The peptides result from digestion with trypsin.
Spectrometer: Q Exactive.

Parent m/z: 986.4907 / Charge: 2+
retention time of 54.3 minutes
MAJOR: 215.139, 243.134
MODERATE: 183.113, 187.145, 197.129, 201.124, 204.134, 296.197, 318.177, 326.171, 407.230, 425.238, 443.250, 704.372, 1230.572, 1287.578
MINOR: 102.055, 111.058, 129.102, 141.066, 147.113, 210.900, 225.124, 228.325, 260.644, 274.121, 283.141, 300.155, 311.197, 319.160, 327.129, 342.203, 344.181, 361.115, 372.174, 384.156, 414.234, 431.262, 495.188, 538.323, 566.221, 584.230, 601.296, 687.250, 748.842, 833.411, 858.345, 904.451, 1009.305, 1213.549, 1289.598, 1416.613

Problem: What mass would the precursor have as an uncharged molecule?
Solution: 1970.967 Da, obtained as 2 × (m/z − 1.00728).

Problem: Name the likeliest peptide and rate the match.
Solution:
1. ELVTLEGPNDAEC(cam)IINGK [99%]

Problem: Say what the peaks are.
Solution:
147.11 → y1
204.13 → y2
318.18 → y3
431.26 → y4
704.37 → y6
833.41 → y7
904.45 → y8
1230.57 → y11
243.13 → b2
342.20 → b3
443.25 → b4
129.10 → y1-18
414.23 → y4-17
1213.55 → y11-17
225.12 → b2-18
425.24 → b4-18
538.32 → b5-18
102.06 → a1
215.14 → a2
183.11 → int(VT-18)
201.12 → int(VT)
274.12 → int(C(cam)I)
300.16 → int(LEG)
326.17 → int(TLE-18)
327.13 → int(PND)
344.18 → int(TLE)
361.12 → int(AEC(cam))

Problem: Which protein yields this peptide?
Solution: 8-amino-7-ketopelargonate synthase (TPE_1885, S6A8S9, Treponema pedis), residues 19 to 36.

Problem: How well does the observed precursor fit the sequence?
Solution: Using the theoretical m/z of 986.4882, one obtains an error of +2.5 ppm.

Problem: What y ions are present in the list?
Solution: y1, y2, y3, y4, y6, y7, y8 and y11.